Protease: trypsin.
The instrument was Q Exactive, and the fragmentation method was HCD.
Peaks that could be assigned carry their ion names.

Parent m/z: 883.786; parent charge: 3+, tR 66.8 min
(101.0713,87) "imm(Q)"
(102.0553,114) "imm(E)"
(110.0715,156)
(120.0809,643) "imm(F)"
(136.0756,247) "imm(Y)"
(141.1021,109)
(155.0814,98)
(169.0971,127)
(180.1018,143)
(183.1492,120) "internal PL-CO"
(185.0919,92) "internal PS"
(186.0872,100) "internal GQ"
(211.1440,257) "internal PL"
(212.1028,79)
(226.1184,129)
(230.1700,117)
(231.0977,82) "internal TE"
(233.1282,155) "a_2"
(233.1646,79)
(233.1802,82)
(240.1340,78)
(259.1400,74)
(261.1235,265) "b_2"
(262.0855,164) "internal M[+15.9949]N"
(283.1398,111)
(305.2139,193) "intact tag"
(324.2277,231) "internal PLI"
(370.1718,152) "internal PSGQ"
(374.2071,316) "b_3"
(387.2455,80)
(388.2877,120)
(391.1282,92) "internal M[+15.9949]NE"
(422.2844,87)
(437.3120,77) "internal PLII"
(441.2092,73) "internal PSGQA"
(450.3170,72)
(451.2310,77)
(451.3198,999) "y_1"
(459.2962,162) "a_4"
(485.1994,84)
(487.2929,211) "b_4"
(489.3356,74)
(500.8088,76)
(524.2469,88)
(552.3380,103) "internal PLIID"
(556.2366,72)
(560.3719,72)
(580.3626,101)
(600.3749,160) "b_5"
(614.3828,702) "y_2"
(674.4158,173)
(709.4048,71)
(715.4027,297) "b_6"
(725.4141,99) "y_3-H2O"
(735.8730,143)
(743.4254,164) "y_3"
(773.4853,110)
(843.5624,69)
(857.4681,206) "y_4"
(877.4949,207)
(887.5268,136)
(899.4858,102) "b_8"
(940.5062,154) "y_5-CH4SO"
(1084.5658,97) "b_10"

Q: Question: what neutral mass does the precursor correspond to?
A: 2648.336 Da, calculated as (m/z − 1.00728) × 3.

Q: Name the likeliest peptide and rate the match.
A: YPLIIDPSGQATEFIM[+15.9949]NEYK[+304.2071], 99%